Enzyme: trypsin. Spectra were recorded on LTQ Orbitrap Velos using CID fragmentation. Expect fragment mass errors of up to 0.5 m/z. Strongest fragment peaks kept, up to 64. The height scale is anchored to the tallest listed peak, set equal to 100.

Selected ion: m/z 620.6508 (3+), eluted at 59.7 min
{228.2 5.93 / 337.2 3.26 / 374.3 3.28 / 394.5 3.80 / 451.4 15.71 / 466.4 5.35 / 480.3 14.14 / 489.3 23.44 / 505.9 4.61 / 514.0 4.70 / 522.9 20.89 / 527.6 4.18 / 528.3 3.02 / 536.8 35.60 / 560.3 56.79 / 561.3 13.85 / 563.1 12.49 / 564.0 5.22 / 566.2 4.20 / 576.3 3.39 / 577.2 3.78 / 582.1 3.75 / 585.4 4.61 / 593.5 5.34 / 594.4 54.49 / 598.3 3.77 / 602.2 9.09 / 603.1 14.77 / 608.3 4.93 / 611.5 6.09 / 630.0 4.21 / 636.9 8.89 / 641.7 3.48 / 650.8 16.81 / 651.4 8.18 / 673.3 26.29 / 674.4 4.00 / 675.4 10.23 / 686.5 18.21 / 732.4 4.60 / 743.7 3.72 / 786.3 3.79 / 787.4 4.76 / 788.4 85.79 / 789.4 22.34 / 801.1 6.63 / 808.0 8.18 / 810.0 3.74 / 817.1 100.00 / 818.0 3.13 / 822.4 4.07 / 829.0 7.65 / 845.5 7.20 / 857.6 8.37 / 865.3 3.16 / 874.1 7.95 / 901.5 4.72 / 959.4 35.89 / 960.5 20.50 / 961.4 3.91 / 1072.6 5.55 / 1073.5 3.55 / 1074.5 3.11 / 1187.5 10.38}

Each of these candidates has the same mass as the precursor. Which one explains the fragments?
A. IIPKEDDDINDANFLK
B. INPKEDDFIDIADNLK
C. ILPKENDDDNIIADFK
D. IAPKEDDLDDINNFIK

Answer: B

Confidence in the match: 0.99
Annotated peaks:
228.2,b2
337.2,y6^2
374.3,y3
451.4,y8^2
480.3,b8^2
489.3,y4
536.8,b9^2
560.3,y5
561.3,y5 iso1
594.4,b10^2
650.8,b11^2
673.3,y6
674.4,y6 iso1
686.5,b12^2
788.4,y7
789.4,y7 iso1
801.1,b14^2
808.0,y14-18^2
817.1,y14^2
857.6,b15^2
874.1,y15^2
901.5,y8
959.4,b8
960.5,b8 iso1
1072.6,b9
1073.5,b9 iso1
1187.5,b10